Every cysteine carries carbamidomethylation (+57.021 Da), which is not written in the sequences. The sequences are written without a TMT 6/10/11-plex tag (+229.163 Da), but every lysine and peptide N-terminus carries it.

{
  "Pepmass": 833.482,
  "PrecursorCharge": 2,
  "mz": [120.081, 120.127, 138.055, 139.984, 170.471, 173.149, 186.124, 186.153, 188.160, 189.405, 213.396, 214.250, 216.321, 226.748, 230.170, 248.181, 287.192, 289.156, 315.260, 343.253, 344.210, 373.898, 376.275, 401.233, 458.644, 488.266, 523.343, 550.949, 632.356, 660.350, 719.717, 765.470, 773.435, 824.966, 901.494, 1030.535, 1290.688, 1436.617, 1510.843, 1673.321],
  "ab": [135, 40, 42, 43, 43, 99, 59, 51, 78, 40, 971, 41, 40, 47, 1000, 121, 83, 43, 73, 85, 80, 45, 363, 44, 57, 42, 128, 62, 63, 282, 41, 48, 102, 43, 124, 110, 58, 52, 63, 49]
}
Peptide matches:
1. GNSTAIQELFK | very high
Bond coverage: 9 of 10
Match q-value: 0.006
Cleavage: one end was not made by the enzyme
Stretches of unproven order: T4-A5
Fragment assignments:
120.081: immonium F
230.170: intact tag
287.192: b1
376.275: y1
401.233: b2
488.266: b3
523.343: y2
632.356: a5
660.350: b5
765.470: y4
773.435: b6
824.966: prec-NH3++
901.494: b7
1030.535: b8
1290.688: b10

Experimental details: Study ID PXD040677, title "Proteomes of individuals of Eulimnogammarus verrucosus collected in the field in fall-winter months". Experimental condition: organism: Eulimnogammarus verrucosus; material: whole body; setting: lake littoral, field collected. Digestion was done with trypsin. Tandem mass spectra were obtained on Q Exactive HF. Multiply charged fragments may be listed at their singly charged m/z, since the data were charge-deconvoluted.